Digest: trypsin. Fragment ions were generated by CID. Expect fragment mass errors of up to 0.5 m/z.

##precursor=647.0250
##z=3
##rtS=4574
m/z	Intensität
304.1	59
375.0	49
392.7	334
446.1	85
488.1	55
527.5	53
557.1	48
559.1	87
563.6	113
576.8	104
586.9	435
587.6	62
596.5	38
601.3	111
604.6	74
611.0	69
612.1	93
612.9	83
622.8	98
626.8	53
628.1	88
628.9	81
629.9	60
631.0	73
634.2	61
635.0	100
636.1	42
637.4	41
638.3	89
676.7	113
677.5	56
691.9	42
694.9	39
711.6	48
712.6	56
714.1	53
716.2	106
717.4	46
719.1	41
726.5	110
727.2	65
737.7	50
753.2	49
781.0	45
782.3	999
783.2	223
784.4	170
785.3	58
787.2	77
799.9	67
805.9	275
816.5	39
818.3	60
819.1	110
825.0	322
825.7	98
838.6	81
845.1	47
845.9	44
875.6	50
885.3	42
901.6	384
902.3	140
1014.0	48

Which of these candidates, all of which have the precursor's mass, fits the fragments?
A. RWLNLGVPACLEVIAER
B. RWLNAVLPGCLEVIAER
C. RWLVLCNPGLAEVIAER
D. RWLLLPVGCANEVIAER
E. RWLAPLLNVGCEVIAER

C. b and y ions that find a matching peak: 11 for A, 10 for B, 15 for C, 12 for D and 13 for E.

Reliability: near certain
Annotated peaks: y2 = 304.1, b10 2+ = 576.8, b12 2+ = 676.7, y6 = 716.2, b13 2+ = 726.5